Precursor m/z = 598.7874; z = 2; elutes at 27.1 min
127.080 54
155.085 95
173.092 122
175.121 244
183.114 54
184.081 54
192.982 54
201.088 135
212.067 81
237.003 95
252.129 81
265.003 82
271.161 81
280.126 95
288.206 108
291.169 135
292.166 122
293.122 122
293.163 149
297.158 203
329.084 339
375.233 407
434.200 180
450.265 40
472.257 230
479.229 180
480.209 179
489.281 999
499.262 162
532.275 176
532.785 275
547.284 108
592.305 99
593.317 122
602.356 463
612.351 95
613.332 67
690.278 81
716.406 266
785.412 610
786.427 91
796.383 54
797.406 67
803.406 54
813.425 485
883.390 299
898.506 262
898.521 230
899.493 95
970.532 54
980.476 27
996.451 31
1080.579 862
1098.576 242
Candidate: EALS(+79.97)NINSLR
How sure: high
Modifications: phosphorylation on S4 | Calculated mass: 1195.5598 Da | Explained intensity: 42% | Order taken from the database: E1-A2
Ions assigned: a2+ at 173.092, y1+ at 175.121, b2+ at 201.088, y2+ at 288.206, y3+ at 375.233, y4-NH3+ at 472.257, y4+ at 489.281, y5+ at 602.356, b6-H2O+ at 690.278, y6+ at 716.406, y7-H3PO4+ at 785.412, y7+ at 883.390, y8-H3PO4+ at 898.506

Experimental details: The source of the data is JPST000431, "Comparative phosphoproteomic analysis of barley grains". Experimental condition: organism: Hordeum vulgare; material: seed embryo; extract: phosphopeptide enrichment (HAMMOC). enzyme=trypsin. MS used: TripleTOF 5600.